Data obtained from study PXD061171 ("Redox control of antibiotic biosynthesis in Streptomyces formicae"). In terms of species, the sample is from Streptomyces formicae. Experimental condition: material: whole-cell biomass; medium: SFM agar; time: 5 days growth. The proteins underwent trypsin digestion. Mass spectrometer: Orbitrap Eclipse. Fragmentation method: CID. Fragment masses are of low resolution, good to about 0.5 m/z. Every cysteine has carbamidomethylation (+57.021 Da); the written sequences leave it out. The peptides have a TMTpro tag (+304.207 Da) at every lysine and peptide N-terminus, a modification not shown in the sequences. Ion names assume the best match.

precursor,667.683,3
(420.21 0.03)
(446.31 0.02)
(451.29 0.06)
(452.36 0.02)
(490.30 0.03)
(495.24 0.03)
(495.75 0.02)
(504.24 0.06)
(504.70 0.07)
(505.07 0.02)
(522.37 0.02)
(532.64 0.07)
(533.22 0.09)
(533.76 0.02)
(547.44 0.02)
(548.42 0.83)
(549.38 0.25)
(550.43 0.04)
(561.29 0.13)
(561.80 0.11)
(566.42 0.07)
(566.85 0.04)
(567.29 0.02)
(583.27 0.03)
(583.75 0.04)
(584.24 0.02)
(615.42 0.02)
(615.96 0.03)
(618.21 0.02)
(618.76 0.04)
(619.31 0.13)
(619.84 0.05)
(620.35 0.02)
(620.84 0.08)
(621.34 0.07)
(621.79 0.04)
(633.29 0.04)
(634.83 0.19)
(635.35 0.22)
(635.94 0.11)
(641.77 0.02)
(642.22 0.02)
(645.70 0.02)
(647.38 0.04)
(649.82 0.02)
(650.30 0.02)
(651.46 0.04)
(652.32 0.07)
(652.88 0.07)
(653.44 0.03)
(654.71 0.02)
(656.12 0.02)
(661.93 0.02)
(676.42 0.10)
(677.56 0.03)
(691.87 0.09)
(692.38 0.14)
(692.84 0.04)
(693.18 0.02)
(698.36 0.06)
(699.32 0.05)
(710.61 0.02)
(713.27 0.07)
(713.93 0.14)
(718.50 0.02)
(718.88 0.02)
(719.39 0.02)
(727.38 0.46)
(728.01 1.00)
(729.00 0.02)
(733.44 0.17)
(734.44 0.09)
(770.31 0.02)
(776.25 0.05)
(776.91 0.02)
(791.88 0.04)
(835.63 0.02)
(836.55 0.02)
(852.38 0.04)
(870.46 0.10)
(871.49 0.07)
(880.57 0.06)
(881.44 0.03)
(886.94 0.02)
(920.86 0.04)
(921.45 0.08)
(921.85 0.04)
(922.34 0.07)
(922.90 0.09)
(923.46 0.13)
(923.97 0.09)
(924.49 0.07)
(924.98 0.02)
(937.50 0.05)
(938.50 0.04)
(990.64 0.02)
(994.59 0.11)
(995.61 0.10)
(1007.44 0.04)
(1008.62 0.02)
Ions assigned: 451.29 [y1 +K], 548.42 [y2 +P], 619.31 [y3 +A], 676.42 [y4 +G], 733.44 [y5 +G], 880.57 [y6 +F], 937.50 [y7 +G], 994.59 [y8 +G], 420.21 [b1 +D], 583.27 [b2 +Y], 698.36 [b3 +D], 870.46 [b5 +AT], 1007.44 [b6 +H], 533.22 [b7^2 +G], 561.29 [b8^2 +G], 634.83 [b9^2 +F], 691.87 [b11^2 +GG], 727.38 [b12^2 +A], 852.38 [b5-H2O], 452.36 [y1 13C], 549.38 [y2 13C], 677.56 [y4 13C], 734.44 [y5 13C], 881.44 [y6 13C], 938.50 [y7 13C], 1008.62 [b6 13C]
Match: DYDATHGGFGGAPK
Confidence in the match: 99%
Monoisotopic mass: 2000.0249 Da; Explained intensity: 42%; Bond coverage: 12 of 13; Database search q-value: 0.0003; Protein match: Thymidylate kinase (KY5_5111, A0A291QEJ7); Measured neutral mass: 2000.027 Da; Residues the ladder does not order: A4-T5